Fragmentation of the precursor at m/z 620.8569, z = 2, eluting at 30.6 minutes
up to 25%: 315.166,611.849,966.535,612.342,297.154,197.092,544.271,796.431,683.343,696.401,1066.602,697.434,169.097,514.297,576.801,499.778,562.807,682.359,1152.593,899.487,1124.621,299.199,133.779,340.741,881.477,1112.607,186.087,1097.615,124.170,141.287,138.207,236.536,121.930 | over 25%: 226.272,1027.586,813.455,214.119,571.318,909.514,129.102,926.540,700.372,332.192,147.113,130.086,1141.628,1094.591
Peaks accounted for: y1 +K at 147.113, y3 +GQ at 332.192, y5 +PD at 544.271, y6 +R at 700.372, y7 +I at 813.455, y8 +L at 926.540, y9 +T at 1027.586, y9++ at 514.297, y10 +N at 1141.628, y10++ at 571.318, b2 +VN at 214.119, b3 +T at 315.166, b6 +LIR at 697.434, b8 +PD at 909.514, b9 +G at 966.535, b10 +Q at 1094.591, y1-H2O at 129.102, y1-NH3 at 130.086, y6-H2O at 682.359, y6-NH3 at 683.343, y7-NH3 at 796.431, y10-NH3++ at 562.807, b2-NH3 at 197.092, b3-H2O at 297.154, a10 at 1066.602, parent-H2O++ at 611.849, parent-NH3++ at 612.342, GQ internal at 186.087
Suggested sequence: VNTLIRPDGQK (confidence 0.99)
Theoretical neutral mass: 1239.6935 Da
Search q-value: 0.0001

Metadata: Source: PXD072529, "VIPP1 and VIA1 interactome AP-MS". The study covers Synechocystis sp. PCC 6803 and Chlamydomonas reinhardtii. Sample conditions: extract: co-immunoprecipitation eluate, in-gel trypsin digest. The digestion used trypsin. Fragmentation | HCD.